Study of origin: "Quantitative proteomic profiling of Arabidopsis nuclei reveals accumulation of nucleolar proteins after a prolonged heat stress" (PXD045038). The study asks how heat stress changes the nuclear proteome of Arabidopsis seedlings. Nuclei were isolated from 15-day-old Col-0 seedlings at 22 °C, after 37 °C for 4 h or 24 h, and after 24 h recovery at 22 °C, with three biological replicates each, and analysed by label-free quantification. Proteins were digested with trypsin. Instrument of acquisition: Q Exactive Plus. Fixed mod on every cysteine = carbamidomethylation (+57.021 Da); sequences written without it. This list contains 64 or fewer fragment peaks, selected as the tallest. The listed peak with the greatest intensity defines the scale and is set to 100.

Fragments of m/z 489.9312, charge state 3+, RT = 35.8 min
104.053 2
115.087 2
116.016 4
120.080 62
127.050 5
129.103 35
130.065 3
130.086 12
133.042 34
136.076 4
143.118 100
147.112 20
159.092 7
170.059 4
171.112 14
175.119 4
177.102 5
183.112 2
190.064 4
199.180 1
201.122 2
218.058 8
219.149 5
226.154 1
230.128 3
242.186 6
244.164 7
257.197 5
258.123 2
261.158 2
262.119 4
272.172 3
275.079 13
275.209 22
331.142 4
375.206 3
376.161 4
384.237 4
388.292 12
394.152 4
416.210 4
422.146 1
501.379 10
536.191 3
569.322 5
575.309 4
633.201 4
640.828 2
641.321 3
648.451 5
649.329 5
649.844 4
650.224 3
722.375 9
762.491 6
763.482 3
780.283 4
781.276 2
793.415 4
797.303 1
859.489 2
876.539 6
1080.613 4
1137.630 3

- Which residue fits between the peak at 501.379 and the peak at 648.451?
  Between the peaks lies a gap of 147.072, matching phenylalanine (F), for which the residue mass is 147.068.

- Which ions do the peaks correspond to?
  147.112,y1
275.209,y2
388.292,y3
501.379,y4
648.451,y5
762.491,y6
876.539,y7
1080.613,y9
1137.630,y10
569.322,y10++
649.329,y11++
171.112,b2
331.142,b3
129.103,y1-H2O
130.086,y1-NH3
257.197,y2-H2O
859.489,y7-NH3
640.828,y11-NH3++
143.118,a2
190.064,int(CG-CO)
218.058,int(CG)
242.186,int(IK)
261.158,int(FI)
262.119,int(FN)
275.079,int(CGG)
376.161,int(FNN)
422.146,int(CGGF)
120.080,imm. F
133.042,imm. C(cam)

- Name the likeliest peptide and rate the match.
  GLCGGFNNFIIKK, probability 99%